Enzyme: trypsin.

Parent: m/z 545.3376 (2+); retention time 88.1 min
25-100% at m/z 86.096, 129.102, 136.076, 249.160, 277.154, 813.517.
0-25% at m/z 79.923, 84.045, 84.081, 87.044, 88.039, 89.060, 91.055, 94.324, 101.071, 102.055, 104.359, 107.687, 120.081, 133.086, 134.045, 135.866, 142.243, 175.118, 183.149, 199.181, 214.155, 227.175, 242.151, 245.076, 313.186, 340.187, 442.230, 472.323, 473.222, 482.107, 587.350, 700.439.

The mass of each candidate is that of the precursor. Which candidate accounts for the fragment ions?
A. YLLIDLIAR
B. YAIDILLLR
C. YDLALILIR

Option A.

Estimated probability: 99%
Identified fragments:
86.10  imm L/I
88.04  imm D
136.08  imm Y
175.12  y1
199.18  int. LL-CO
227.18  int. LL
249.16  a2
277.15  b2
472.32  y4
587.35  y5
700.44  y6
813.52  y7